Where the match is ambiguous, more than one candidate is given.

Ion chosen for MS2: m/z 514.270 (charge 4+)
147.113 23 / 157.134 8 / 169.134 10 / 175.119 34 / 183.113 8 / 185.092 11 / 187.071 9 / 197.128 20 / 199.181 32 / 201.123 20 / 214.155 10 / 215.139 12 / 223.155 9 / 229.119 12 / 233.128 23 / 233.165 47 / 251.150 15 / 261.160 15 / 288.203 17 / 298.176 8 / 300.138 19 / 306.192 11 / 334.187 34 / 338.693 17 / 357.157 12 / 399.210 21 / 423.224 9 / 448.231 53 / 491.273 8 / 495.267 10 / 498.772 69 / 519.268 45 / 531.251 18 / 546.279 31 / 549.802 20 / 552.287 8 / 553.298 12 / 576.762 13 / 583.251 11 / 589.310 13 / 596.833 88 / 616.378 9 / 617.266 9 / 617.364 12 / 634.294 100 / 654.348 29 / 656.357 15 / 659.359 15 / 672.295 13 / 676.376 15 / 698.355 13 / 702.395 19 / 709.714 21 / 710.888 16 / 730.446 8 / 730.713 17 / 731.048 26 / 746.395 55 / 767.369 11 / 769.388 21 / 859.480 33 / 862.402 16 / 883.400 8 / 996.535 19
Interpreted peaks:
175.119 y1
399.210 y3
546.279 y4
659.359 y5
746.395 y6
859.480 y7
996.535 y8
498.772 y8++
596.833 y10++
654.348 y11++
710.888 y12++
334.187 b3
448.231 b4
519.268 b5
634.294 b6
862.402 b8
698.355 b13++
617.266 b6-NH3
306.192 a3
491.273 a5
169.134 int(PV-CO)
183.113 int(LS-H2O)
187.071 int(AD)
197.128 int(PV)
201.123 int(LS)
223.155 int(HL-CO)
229.119 int(DL)
233.165 int(IF-CO)
251.150 int(HL)
261.160 int(IF)
Candidate: (+26)-HGINADLDPVHLSIFSHR (80%)

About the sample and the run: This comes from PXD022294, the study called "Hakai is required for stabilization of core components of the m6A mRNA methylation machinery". Species: Drosophila melanogaster. Sample details: strain: S2R+; material: cells; genotype: control knockdown (lacZ dsRNA). enzyme=trypsin. Data were collected with HCD fragmentation on Q Exactive Plus.